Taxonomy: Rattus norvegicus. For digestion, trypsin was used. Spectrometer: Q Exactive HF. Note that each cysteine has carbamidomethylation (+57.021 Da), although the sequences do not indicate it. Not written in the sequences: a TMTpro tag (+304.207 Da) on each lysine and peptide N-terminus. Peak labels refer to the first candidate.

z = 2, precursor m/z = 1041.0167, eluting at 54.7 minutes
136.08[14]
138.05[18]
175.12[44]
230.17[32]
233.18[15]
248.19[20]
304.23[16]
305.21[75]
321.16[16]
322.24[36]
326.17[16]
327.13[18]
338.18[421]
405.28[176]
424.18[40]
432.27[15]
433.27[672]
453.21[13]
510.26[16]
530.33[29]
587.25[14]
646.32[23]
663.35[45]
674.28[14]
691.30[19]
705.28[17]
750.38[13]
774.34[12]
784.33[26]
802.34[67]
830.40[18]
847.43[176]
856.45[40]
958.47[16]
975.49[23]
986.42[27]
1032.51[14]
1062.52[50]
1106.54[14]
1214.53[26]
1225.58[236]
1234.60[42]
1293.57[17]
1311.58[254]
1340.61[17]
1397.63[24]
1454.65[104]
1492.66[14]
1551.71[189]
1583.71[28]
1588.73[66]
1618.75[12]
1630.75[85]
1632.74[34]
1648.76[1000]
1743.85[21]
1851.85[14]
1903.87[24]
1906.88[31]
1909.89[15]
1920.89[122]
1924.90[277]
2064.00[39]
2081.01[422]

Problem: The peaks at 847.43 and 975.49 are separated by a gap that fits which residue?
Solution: The gap amounts to 128.06; the matching residue is glutamine (Q) at residue mass 128.06.

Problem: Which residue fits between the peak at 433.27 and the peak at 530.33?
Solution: A gap of 97.06 fits proline (P), residue mass 97.05.

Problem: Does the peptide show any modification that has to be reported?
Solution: No, nothing to report.

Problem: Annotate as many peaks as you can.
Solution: 136.08 imm. Y, 175.12 y(1), 305.21 intact tag, 321.16 y(2)-NH3, 326.17 PLD internal, 327.13 PGGD internal, 338.18 y(2), 405.28 a(1), 424.18 PPGGD internal, 433.27 b(1), 453.21 y(3), 510.26 PSPLD internal, 530.33 b(2), 587.25 PPGGDY internal, 646.32 y(5)-NH3, 663.35 y(5), 750.38 y(6), 830.40 y(7)-NH3, 847.43 y(7), 856.45 b(6), 958.47 y(8)-NH3, 975.49 y(8), 1032.51 precursor-NH3++, 1062.52 y(9), 1106.54 b(8), 1225.58 y(10), 1234.60 b(9), 1340.61 y(11), 1397.63 y(12), 1454.65 y(13), 1551.71 y(14), 1630.75 y(15)-H2O, 1648.76 y(15), 1743.85 b(14), 2081.01 precursor

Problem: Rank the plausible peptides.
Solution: QPPGGDYSQPSPLDYR
Confidence in the match: near certain, 99%

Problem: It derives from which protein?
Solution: Membrane-associated guanylate kinase, WW and PDZ domain-containing protein 2 (Magi2, O88382), residues 1102 to 1117.

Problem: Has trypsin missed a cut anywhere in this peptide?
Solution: Missed cleavages: none.

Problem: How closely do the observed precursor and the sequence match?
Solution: The theoretical m/z is 1041.0166, which gives an error of +0.1 ppm.